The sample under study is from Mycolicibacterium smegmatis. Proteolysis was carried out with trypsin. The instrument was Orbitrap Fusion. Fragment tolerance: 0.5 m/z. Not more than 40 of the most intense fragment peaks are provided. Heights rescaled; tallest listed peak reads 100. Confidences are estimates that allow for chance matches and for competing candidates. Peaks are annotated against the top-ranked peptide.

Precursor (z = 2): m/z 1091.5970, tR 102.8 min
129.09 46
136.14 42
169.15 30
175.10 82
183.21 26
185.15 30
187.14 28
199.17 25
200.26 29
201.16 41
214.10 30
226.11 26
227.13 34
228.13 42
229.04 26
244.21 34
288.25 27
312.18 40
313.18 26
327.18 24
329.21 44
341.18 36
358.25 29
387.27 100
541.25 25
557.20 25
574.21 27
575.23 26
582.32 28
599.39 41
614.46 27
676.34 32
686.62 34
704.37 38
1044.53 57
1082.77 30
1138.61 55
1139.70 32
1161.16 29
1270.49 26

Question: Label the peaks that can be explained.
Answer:
  136.14 Imm-Y
  175.10 y_1
  214.10 b_2
  288.25 y_2
  312.18 b_3-NH3
  329.21 b_3
  387.27 y_3
  574.21 b_5-NH3
  582.32 y_5-NH3
  599.39 y_5
  676.34 a_6
  686.62 b_12^2+
  704.37 b_6
  1044.53 b_9
  1082.77 precursor-H2O^2+
  1138.61 y_10
  1139.70 y_10 M+1

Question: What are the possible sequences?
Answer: GRDYVIPQDVVEVIPDVLR
Est. probability: 99%
Also possible: n/a

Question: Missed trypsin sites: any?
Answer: missed=1; after R2.

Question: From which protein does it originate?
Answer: AAA_3 ATPase associated with various cellular activities (MSMEI_3066, I7FDE1), residues 313 to 331; number of other genes with the same peptide: 1.

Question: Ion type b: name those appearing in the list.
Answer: b2, b3, b6, b9 and b12.